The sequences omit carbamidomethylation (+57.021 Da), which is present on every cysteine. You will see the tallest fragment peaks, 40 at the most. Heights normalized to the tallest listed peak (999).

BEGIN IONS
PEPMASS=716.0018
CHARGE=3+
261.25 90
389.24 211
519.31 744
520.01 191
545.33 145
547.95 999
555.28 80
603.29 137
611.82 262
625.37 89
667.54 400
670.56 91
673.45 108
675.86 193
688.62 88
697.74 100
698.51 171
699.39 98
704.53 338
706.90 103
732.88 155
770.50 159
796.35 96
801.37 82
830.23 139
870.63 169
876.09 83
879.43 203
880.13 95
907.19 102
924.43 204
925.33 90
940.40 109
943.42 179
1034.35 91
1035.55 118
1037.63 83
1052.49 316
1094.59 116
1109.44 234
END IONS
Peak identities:
mz,ion
261.25,y3
389.24,y4
545.33,y6
673.45,y7
770.50,y8
940.40,y10
1037.63,y11
519.31,y11++
1094.59,y12
547.95,y12++
611.82,y13++
675.86,y15++
732.88,y16++
876.09,y19++
796.35,b9
1052.49,b12
1109.44,b13
555.28,b13++
801.37,b18++
830.23,b19++
879.43,b20++
943.42,b21++
870.63,b20-H2O++
924.43,b11 or y20++
Matches: {"GAP(+15.99)GPDGNNGAQGPP(+15.99)GPQGVQGGK": "toss-up", "GAPGP(+15.99)DGNNGAQGPP(+15.99)GPQGVQGGK": "toss-up", "GAP(+15.99)GPDGNNGAQGP(+15.99)PGPQGVQGGK": "long shot", "GAPGP(+15.99)DGNNGAQGP(+15.99)PGPQGVQGGK": "long shot"}
Protein's organism: Homo sapiens; Precursor neutral mass: 2144.984 Da

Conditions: Sample species: Homo sapiens. Sample details: strain: BT474; material: isolated integrin-associated adhesion complexes. The peptides were measured on LTQ FT. Fragment tolerance: 0.5 m/z.